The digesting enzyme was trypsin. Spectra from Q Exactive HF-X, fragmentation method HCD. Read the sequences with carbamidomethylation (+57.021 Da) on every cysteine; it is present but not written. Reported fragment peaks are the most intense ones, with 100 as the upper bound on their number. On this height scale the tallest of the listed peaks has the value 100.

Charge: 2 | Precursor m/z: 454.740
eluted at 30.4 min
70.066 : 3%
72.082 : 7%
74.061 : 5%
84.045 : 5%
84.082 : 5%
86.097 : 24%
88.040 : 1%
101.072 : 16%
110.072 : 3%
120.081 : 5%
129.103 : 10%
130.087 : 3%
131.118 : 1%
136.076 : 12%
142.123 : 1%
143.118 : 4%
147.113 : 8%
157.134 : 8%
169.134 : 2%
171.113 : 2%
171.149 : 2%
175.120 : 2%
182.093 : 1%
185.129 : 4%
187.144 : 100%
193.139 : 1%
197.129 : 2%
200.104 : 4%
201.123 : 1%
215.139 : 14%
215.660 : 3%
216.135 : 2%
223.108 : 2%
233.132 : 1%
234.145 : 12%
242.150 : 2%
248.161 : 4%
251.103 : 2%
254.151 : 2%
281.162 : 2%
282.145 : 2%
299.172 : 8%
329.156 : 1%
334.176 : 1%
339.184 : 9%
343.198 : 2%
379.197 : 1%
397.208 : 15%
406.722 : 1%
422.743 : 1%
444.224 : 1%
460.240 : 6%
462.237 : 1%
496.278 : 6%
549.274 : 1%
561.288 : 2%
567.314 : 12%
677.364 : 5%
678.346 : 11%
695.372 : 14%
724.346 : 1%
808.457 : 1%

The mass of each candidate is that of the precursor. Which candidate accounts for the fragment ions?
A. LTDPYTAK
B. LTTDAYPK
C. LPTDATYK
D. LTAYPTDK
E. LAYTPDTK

LAYTPDTK, candidate E. The matched b and y ions number 2 for A, 2 for B, 1 for C, 3 for D and 6 for E.

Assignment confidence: firm
Fragment ions:
y1+ 147.113
y2+ 248.161
y4+ 460.240
y5+ 561.288
y6+ 724.346
b2+ 185.129
y1-H2O+ 129.103
y1-NH3+ 130.087
a2+ 157.134
imm P 70.066
imm T 74.061
imm K-NH3 84.082
imm L/I 86.097
imm D 88.040
imm Y 136.076
Apparently also in the isolation window: TLQAVYSK/2 at m/z 455.26, with b2+ 215.139, y2+ 234.145, b3+ 343.198, y3+ 397.208, y4+ 496.278, y5+ 567.314, y6+ 695.372, y7+ 808.457